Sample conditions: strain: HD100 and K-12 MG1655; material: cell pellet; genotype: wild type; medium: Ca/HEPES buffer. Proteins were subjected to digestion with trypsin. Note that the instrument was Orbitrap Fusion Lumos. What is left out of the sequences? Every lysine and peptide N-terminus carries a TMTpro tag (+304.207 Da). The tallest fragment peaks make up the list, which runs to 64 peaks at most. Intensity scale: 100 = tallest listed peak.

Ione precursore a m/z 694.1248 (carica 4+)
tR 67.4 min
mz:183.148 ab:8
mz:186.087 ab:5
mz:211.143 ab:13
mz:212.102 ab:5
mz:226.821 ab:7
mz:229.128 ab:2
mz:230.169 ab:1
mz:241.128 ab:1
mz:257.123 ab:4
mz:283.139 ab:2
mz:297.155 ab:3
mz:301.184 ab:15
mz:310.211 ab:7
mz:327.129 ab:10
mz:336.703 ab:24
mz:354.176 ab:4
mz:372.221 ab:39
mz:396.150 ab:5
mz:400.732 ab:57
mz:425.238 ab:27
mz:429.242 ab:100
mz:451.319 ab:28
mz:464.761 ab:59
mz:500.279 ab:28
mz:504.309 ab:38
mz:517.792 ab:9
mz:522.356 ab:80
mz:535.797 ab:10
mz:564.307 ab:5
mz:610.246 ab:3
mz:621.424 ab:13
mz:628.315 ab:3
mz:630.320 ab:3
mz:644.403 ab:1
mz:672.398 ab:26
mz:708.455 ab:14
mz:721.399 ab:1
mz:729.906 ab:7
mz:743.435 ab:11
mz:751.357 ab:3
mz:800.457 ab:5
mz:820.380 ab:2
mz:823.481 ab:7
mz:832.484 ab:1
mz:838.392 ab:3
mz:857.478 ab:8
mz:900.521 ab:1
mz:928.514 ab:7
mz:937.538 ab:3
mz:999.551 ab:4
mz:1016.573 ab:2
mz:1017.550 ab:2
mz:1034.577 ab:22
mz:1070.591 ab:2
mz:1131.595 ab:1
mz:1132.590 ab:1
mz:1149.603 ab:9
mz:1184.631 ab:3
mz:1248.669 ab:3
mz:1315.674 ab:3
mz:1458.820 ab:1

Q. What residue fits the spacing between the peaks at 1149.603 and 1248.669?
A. The match is valine (V): gap 99.066, residue mass 99.068.

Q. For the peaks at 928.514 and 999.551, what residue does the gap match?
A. Observed 71.037, residue mass 71.037, matched to alanine (A).

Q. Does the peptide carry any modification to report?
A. Nope.

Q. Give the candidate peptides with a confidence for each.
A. GAAPAAGGAAAGGMPLVDPNDSVAK (0.99)

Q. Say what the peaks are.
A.
| m/z | ion |
|---|---|
| 183.148 | internal PL-CO |
| 186.087 | internal AGG |
| 211.143 | internal PL |
| 212.102 | internal PN |
| 257.123 | internal AAGG |
| 297.155 | internal PAAG |
| 310.211 | internal PLV |
| 327.129 | internal DPN |
| 354.176 | internal PAAGG |
| 425.238 | internal PLVD |
| 451.319 | y1 |
| 504.309 | b3 |
| 517.792 | y7²⁺ |
| 522.356 | y2 |
| 621.424 | y3 |
| 644.403 | a5 |
| 672.398 | b5 |
| 708.455 | y4 |
| 721.399 | y11-NH3²⁺ |
| 729.906 | y11²⁺ |
| 743.435 | b6 |
| 800.457 | b7 |
| 823.481 | y5 |
| 857.478 | b8 |
| 900.521 | a9 |
| 928.514 | b9 |
| 999.551 | b10 |
| 1016.573 | y7-H2O |
| 1017.550 | y7-NH3 |
| 1034.577 | y7 |
| 1070.591 | b11 |
| 1131.595 | y8-H2O |
| 1132.590 | y8-H2O iso1 |
| 1149.603 | y8 |
| 1184.631 | b13 |
| 1248.669 | y9 |
| 1315.674 | b14 |
| 1458.820 | y11 |

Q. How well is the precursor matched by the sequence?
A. theoretical_mz=694.1254; error=-0.9 ppm.

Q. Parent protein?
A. High-potential iron-sulfur protein (Bd1802, Q6MM43), residues 39 to 63.